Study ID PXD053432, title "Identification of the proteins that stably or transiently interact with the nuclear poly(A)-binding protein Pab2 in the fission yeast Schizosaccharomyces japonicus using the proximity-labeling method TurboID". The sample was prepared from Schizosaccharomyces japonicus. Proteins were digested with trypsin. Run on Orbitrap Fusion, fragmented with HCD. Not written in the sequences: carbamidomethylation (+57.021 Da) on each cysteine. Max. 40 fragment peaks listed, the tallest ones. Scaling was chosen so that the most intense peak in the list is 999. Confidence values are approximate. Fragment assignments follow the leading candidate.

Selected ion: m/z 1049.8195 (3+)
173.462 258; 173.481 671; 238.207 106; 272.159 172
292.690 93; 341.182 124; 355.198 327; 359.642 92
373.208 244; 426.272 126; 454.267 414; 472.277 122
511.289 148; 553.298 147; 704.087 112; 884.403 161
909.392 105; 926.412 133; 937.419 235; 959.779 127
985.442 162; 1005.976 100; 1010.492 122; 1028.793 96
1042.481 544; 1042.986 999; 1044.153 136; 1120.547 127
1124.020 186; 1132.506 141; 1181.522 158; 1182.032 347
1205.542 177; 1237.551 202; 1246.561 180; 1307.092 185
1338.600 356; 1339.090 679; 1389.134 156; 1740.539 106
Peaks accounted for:
mz,ion
553.30,y5
884.40,y8
985.44,y9
1132.51,y10
937.42,y17^2
1042.48,y19^2
1124.02,y20^2
1181.52,y21^2
1338.60,y24^2
272.16,b3
373.21,b4
472.28,b5
1010.49,y19-CH4SO^2
355.20,b4-H2O
454.27,b5-H2O
511.29,b6-H2O
1044.15,precursor-NH3^3
1042.99,y19^2 M+1
1182.03,y21^2 M+1
1339.09,y24^2 M+1
Assignment: TGLTVGEQDYPISAGHEM[Oxidation]IFTTDDAYATK [good]
Elemental formula: C137H207N33O50S
Theoretical neutral mass: 3146.4390 Da
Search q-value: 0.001
Observed mass: 3146.437 Da
Order not fixed by the main ion series: T1-L3, G6-Q8, P11-I12, S13-I19, T22-D24, A25-K29